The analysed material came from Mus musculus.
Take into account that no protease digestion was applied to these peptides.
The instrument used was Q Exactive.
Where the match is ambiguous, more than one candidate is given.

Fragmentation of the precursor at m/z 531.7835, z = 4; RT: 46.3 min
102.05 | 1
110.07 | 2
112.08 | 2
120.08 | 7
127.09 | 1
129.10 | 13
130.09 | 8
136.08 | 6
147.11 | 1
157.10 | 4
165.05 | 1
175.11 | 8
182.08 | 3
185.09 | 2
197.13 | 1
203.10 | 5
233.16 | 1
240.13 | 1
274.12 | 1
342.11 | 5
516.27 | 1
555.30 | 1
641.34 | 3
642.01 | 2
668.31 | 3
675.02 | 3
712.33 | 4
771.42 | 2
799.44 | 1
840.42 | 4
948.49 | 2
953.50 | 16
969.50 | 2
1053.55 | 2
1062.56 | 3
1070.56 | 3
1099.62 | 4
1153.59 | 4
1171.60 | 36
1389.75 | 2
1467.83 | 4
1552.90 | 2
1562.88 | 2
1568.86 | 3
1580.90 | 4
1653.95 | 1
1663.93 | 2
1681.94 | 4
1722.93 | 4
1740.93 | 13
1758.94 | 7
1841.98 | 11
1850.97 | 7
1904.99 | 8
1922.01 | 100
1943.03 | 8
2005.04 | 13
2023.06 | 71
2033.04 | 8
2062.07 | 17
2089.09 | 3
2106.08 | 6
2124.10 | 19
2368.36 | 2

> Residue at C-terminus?
Tyrosine, written Y.

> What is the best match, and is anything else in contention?
TTAEREIVRDIKEKLC[Carbamidomethyl]Y
Match confidence: 0.99

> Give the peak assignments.
  102.05 immonium E
  136.08 immonium Y
  175.11 a2
  182.08 y1
  185.09 b2-H2O
  203.10 b2
  274.12 internal-LC[Carbamidomethyl]
  342.11 y2
  641.34 y15^3
  675.02 y16^3
  712.33 y5
  771.42 b13^2
  840.42 y6
  953.50 y7
  1062.56 precursor^2
  1153.59 b10-H2O
  1171.60 b10
  1850.97 y14
  1904.99 y15-NH3
  1922.01 y15
  1943.03 b16
  2005.04 y16-H2O
  2023.06 y16
  2124.10 precursor

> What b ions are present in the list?
b2, b10, b13 and b16.

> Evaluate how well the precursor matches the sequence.
+0.2 ppm, based on a calculated m/z of 531.7834.

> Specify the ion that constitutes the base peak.
The annotation at m/z 1922.01 is y15, which stands for the last 15 residues (AEREIVRDIKEKLCY), charge 1+.

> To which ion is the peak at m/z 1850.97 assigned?
You are looking at y14 at m/z 1850.97, which corresponds to the last 14 residues (EREIVRDIKEKLCY), charge 1+.